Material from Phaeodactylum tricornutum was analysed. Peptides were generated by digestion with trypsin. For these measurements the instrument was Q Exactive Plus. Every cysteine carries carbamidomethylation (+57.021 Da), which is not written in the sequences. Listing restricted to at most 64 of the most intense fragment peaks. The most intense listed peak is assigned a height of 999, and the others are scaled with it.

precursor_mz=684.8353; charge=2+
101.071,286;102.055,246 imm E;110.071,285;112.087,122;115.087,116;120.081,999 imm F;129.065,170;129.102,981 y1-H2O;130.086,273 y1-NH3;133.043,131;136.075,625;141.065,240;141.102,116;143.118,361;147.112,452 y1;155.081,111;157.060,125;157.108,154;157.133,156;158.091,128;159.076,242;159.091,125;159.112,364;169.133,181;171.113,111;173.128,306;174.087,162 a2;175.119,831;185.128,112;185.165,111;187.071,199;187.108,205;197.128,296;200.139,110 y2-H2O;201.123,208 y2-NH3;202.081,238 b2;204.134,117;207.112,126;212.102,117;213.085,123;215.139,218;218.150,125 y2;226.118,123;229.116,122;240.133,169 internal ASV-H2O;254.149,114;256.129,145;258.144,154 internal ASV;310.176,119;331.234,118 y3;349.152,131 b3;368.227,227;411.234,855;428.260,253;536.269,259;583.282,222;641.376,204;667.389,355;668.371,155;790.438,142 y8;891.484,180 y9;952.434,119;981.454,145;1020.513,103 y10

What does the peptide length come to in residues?
13 amino acid residues.

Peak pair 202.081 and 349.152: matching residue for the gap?
The spacing comes out at 147.071. That corresponds to phenylalanine (F), residue mass 147.068.

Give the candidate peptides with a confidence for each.
NSFETSDASVLAK
How sure: 0.99

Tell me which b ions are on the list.
b2 and b3.

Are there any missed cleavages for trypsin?
None were missed.

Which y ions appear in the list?
y1, y2, y3, y8, y9 and y10.

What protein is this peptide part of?
Uncharacterized protein (PTTT1_LOCUS42956, A0A8J9TCW3), residues 131 to 143.